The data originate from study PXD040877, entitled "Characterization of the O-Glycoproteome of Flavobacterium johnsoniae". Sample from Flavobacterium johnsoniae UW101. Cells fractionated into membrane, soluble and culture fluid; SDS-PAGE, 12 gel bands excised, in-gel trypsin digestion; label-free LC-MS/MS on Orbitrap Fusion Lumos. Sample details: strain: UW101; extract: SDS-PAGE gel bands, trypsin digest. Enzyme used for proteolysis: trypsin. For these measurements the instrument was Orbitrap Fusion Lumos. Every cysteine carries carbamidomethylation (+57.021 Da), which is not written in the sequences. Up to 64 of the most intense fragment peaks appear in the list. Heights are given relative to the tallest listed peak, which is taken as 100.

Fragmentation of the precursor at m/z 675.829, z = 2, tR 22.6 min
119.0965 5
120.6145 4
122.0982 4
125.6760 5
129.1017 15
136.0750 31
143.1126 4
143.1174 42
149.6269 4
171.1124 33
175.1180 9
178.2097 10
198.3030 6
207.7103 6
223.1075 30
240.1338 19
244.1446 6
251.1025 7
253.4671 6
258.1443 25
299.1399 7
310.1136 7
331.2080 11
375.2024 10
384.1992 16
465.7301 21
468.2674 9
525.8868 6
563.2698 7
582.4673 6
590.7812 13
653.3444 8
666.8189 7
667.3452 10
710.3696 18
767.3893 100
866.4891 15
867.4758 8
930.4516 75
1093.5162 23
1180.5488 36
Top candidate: AVSYYGGGQHGVR (prob. 0.99)
Modifications: none; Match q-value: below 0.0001; Protein's organism: Flavobacterium johnsoniae; Precursor neutral mass: 1349.643 Da; Residues the ladder does not order: A1-V2, G8-Q9, G11-V12
Marked peaks:
119.0965 5 ?
120.6145 4 ?
122.0982 4 ?
125.6760 5 ?
129.1017 15 ?
136.0750 31 imm. Y
143.1126 4 ?
143.1174 42 a2
149.6269 4 ?
171.1124 33 b2
175.1180 9 y1
178.2097 10 ?
198.3030 6 ?
207.7103 6 ?
223.1075 30 SY-CO internal
240.1338 19 b3-H2O
244.1446 6 ?
251.1025 7 SY internal
253.4671 6 ?
258.1443 25 b3
299.1399 7 ?
310.1136 7 ?
331.2080 11 y3
375.2024 10 ?
384.1992 16 y8^2
465.7301 21 y9^2
468.2674 9 y4
525.8868 6 ?
563.2698 7 ?
582.4673 6 ?
590.7812 13 y11^2
653.3444 8 y6
666.8189 7 prec-H2O^2
667.3452 10 ?
710.3696 18 y7
767.3893 100 y8
866.4891 15 ?
867.4758 8 ?
930.4516 75 y9
1093.5162 23 y10
1180.5488 36 y11